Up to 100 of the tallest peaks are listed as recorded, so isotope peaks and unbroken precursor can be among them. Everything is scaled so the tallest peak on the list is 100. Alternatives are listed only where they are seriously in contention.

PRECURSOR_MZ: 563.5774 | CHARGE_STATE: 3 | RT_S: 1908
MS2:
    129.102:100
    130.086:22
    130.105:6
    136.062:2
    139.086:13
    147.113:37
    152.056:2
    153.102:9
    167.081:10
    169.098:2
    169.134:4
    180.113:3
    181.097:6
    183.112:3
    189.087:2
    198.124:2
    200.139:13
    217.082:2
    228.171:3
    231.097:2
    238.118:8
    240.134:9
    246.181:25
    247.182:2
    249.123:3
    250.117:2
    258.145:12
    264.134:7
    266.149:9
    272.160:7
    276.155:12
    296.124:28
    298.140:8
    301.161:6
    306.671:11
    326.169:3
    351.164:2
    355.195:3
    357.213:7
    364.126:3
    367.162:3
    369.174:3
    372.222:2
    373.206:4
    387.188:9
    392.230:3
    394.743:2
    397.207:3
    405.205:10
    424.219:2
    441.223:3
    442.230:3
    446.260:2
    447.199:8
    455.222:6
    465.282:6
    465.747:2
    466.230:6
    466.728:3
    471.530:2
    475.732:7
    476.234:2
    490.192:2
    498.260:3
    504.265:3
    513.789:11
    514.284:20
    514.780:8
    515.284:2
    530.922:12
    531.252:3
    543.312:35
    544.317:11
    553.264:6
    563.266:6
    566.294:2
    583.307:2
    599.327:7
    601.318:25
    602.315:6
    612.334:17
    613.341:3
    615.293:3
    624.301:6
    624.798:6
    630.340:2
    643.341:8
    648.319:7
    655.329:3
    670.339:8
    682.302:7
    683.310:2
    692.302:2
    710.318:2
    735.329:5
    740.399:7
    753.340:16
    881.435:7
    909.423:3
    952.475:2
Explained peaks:
147.113 y1 +K
246.181 y2 +V
446.260 y4 +AE
543.312 y5 +P
272.160 y5++
710.318 y6 +S[Phospho]
455.222 y8++ +AK
648.319 y11++ +KEE
129.102 y1-H2O
130.086 y1-NH3
228.171 y2-H2O
357.213 y3-H2O
612.334 y6-H3PO4
692.302 y6-H2O
306.671 y6-H3PO4++
599.327 y11-H3PO4++
167.081 b2-H3PO4
296.124 b3-H3PO4
424.219 b4-H3PO4
553.264 b5-H3PO4
682.302 b6-H3PO4
753.340 b7-H3PO4
881.435 b8-H3PO4
441.223 b8-H3PO4++
530.922 precursor-H3PO4+++
298.140 PAE internal
355.195 PEK internal
369.174 EKE-H2O internal
387.188 EKE internal
397.207 PAEV internal
130.105 y1-H2O 13C
247.182 y2 13C
531.252 precursor-H3PO4+++ 13C
544.317 y5 13C
613.341 y6-H3PO4 13C
683.310 b6-H3PO4 13C
Ranked matches: {"S[Phospho]PEKEEAKS[Phospho]PAEVK": "99%"}
Mods: phosphorylation on S1 and phosphorylation on S9
Monoisotopic mass: 1687.7107 Da
Precursor error: -0.2 ppm
Residues the ladder does not order: S1-E3, K4-E6, A7-K8, A11-E12

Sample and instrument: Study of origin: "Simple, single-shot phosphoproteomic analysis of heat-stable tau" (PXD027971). The study covers Macaca mulatta and Rattus norvegicus. Conditions of this sample: material: dorsolateral prefrontal cortex; time: 15.5 years of age; age group: young; extract: heat-stable fraction, TiO2 phosphopeptide enrichment. Digestion of the proteins employed trypsin. The instrument used was Q Exactive.